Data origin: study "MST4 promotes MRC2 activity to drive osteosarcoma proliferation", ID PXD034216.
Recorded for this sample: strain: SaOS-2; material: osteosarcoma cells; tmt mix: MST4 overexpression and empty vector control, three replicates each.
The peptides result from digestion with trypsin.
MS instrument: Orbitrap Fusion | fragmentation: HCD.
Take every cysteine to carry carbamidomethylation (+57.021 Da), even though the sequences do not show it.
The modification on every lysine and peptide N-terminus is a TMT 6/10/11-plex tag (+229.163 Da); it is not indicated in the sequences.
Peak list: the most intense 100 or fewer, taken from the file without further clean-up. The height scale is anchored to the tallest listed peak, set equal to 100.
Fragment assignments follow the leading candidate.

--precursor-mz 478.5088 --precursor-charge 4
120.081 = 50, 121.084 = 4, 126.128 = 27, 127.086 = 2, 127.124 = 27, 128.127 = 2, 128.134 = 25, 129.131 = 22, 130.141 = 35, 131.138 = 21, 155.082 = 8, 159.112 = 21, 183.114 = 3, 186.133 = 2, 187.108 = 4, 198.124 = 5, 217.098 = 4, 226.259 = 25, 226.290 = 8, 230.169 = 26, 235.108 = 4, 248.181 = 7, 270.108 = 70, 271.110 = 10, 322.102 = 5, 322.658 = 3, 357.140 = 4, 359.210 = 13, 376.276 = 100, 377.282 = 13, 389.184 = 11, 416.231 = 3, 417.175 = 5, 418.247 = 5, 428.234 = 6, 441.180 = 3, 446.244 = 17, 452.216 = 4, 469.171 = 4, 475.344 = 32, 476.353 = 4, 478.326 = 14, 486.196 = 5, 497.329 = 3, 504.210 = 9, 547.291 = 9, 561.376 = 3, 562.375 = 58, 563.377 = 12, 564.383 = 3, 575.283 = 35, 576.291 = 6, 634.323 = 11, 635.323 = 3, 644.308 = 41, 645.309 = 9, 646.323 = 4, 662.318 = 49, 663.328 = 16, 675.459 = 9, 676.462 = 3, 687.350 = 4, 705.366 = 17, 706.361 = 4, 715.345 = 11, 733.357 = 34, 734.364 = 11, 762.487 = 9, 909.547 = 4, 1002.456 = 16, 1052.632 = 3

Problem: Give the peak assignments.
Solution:
* 376.28 = y1 +K
* 475.34 = y2 +V
* 562.38 = y3 +S
* 675.46 = y4 +L
* 762.49 = y5 +S
* 359.21 = b1 +E
* 446.24 = b2 +S
* 575.28 = b3 +E
* 662.32 = b4 +S
* 733.36 = b5 +A
* 1002.46 = b8 +PGD
* 428.23 = b2-18
* 644.31 = b4-18
* 715.35 = b5-18
* 418.25 = a2
* 547.29 = a3
* 634.32 = a4
* 127.09 = internal PG-28
* 155.08 = internal PG
* 159.11 = internal SV-28
* 187.11 = internal SV
* 217.10 = internal FS-18
* 235.11 = internal FS
* 270.11 = internal PGD
* 417.18 = internal PGDF
* 504.21 = internal PGDFS
* 120.08 = immonium F
* 230.17 = intact tag
* 126.13 = reporter
* 127.12 = reporter
* 128.13 = reporter
* 128.13 = reporter
* 129.13 = reporter
* 130.14 = reporter
* 131.14 = reporter
* 121.08 = immonium F iso1
* 271.11 = internal PGD iso1
* 377.28 = y1 iso1
* 563.38 = y3 iso1
* 564.38 = y3 iso2
* 576.29 = b3 iso1
* 635.32 = a4 iso1
* 645.31 = b4-18 iso1
* 676.46 = y4 iso1
* 734.36 = b5 iso1

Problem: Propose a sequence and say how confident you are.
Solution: ESESAPGDFSLSVK, 99%

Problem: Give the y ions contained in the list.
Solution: y1, y2, y3, y4 and y5.

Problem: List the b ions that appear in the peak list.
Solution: b1, b2, b3, b4, b5 and b8.

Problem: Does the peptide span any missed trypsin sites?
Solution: It has none.

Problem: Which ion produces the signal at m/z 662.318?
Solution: The peak at m/z 662.318 is the ion b4, which here means the first 4 residues (ESES), charge 1+.